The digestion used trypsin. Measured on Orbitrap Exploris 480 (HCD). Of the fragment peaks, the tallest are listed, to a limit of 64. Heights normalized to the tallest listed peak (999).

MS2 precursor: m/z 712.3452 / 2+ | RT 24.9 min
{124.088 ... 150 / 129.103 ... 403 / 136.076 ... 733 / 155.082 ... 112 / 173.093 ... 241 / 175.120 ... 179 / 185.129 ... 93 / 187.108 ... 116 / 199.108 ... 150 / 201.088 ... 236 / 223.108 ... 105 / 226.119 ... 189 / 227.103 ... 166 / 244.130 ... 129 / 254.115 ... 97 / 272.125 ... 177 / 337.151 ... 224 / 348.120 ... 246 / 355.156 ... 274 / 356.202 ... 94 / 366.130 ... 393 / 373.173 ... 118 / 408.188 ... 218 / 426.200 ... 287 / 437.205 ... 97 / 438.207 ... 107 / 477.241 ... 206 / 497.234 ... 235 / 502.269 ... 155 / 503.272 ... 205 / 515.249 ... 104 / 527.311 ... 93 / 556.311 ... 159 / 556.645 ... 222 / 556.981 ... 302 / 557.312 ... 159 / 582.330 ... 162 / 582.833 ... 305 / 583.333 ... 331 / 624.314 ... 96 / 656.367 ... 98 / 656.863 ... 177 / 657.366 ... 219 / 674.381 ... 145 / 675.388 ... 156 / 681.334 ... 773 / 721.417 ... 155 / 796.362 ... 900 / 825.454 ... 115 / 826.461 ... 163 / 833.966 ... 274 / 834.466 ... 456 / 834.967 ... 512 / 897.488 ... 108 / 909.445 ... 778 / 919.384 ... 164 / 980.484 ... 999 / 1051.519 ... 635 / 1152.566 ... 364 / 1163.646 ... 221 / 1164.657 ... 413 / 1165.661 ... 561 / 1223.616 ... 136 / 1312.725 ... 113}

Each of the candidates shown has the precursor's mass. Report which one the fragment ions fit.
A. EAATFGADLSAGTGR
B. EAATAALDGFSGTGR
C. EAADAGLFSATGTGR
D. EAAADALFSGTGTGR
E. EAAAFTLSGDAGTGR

B (EAATAALDGFSGTGR).

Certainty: 99%
Fragment ions: 173.093: a2; 175.120: y1; 185.129: int. AL; 201.088: b2; 244.130: a3; 254.115: b3-H2O; 272.125: b3; 373.173: b4; 426.200: b5-H2O; 477.241: y5; 497.234: b6-H2O; 515.249: b6; 624.314: y6; 681.334: y7; 796.362: y8; 909.445: y9; 980.484: y10; 1051.519: y11; 1152.566: y12; 1223.616: y13